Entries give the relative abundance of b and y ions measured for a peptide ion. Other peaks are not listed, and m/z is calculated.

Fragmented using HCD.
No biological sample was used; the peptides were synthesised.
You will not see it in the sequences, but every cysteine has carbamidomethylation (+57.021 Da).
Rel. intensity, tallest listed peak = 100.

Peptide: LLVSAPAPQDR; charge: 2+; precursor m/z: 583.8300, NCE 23
175.12  1 [y1]
227.18  31 [b2]
290.15  1 [y2]
326.24  13 [b3]
342.18  5 [y6++]
377.70  4 [y7++]
413.28  4 [b4]
421.21  1 [y8++]
470.75  12 [y9++]
484.31  21 [b5]
515.26  5 [y4]
527.29  1 [y10++]
581.37  1 [b6]
586.29  2 [y5]
652.40  1 [b7]
683.35  100 [y6]
754.38  10 [y7]
841.42  32 [y8]
940.48  20 [y9]
1053.57  1 [y10]

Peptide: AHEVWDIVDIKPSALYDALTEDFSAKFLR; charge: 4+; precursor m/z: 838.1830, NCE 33
175.12  15 [y1]
209.10  100 [b2]
282.19  1 [y4++]
288.20  7 [y2]
338.15  75 [b3]
361.22  3 [y6++]
369.66  2 [b6++]
426.21  7 [b7++]
434.76  16 [y7++]
435.27  24 [y3]
437.21  41 [b4]
475.74  3 [b8++]
492.27  10 [y8++]
533.25  4 [b9++]
556.79  7 [y9++]
563.37  11 [y4]
607.31  23 [y10++]
623.29  13 [b5]
634.40  12 [y5]
663.86  11 [y11++]
675.34  2 [b18+++]
682.02  10 [y18+++]
699.37  9 [y12++]
702.37  2 [b12++]
721.44  27 [y6]
724.72  8 [y19+++]
738.32  32 [b6]
746.72  2 [b20+++]
756.89  4 [y13++]
762.41  3 [y20+++]
781.40  6 [b14++]
800.75  2 [y21+++]
837.95  15 [b15++]
851.40  40 [b7]
868.50  27 [y7]
871.47  3 [y23+++]
894.96  6 [y15++]
930.48  6 [y16++]
950.47  17 [b8]
971.84  4 [y25+++]
974.00  8 [y17++]
976.99  10 [b17++]
983.53  29 [y8]
1004.86  3 [y26+++]
1012.51  9 [b18++]
1022.52  69 [y18++]
1047.88  6 [y27+++]
1065.50  39 [b9]
1086.57  12 [y19++]
1112.57  28 [y9]
1143.11  3 [y20++]
1178.58  22 [b10]
1200.63  6 [y21++]
1213.62  45 [y10]
1250.16  4 [y22++]
1306.68  4 [b11]
1306.70  4 [y23++]
1326.71  10 [y11]
1397.74  8 [y12]
1512.77  7 [y13]
1675.83  5 [y14]

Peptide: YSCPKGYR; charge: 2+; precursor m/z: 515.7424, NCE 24
175.12  5 [y1]
251.10  13 [b2]
262.15  1 [y4++]
310.68  2 [y5++]
338.18  2 [y2]
390.69  94 [y6++]
395.20  14 [y3]
411.13  12 [b3]
434.21  59 [y7++]
508.19  1 [b4]
523.30  5 [y4]
620.35  100 [y5]
636.28  1 [b5]
693.30  1 [b6]
780.38  24 [y6]
856.37  3 [b7]
867.41  11 [y7]

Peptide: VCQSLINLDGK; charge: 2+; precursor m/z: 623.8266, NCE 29
147.11  4 [y1]
204.13  28 [y2]
260.11  86 [b2]
319.16  26 [y3]
388.16  12 [b3]
432.25  19 [y4]
475.20  6 [b4]
494.28  4 [y9++]
546.29  56 [y5]
574.29  53 [y10++]
588.28  7 [b5]
659.37  56 [y6]
701.37  3 [b6]
772.46  34 [y7]
815.41  1 [b7]
859.49  100 [y8]
928.49  2 [b8]
987.55  93 [y9]
1147.58  11 [y10]

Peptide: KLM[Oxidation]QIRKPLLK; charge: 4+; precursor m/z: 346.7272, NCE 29
147.11  100 [y1]
235.67  16 [y4++]
242.19  7 [b2]
259.14  3 [b4++]
260.20  26 [y2]
373.28  10 [y3]
377.77  4 [y6++]
381.57  4 [y9+++]
393.74  4 [b6++]
419.27  22 [y10+++]
434.31  7 [y7++]
457.78  8 [b7++]
470.33  11 [y4]
498.34  25 [y8++]
562.85  7 [b9++]
571.86  28 [y9++]
786.47  6 [b6]

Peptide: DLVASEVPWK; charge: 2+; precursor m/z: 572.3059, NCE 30
147.11  22 [y1]
229.12  75 [b2]
328.19  26 [b3]
430.24  81 [y3]
458.25  3 [y8++]
529.31  16 [y4]
658.36  4 [y5]
745.39  56 [y6]
816.43  100 [y7]
915.49  45 [y8]